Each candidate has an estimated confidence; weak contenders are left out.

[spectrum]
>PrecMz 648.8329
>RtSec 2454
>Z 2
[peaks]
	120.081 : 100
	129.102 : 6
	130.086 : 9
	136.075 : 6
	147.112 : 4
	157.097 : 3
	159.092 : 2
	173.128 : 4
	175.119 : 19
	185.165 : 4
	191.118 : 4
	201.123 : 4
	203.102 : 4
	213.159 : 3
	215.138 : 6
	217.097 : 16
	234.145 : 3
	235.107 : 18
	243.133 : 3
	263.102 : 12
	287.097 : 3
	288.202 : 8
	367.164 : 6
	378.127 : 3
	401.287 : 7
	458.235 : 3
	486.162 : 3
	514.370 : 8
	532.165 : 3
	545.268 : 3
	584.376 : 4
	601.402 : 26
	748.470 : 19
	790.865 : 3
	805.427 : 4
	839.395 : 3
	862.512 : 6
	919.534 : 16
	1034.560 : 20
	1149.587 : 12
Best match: FDDGNFSLLIR 99%
PTMs: none
Formula: C59H89N15O18
Calculated monoisotopic mass: 1295.6510 Da
Explained intensity: 75%
Measured neutral mass: 1295.651 Da
Interpreted peaks:
120.081	imm(F)
601.402	y5+
1034.560	y9+
175.119	y1+
748.470	y6+
235.107	a2+
919.534	y8+
263.102	b2+
1149.587	y10+
514.370	y4+
288.202	y2+
401.287	y3+
862.512	y7+
584.376	y5-NH3+
201.123	internal SL
173.128	internal SL-CO
378.127	b3+
287.097	internal DGN
532.165	b5-NH3+

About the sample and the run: Species of origin: Homo sapiens. Experimental condition: material: urine; clinical group: healthy; extract: protein fraction (ultrafiltration retentate, digested); fraction: fraction 3-5; method: LC-MS/MS, Q Exactive. Fragmentation technique: HCD.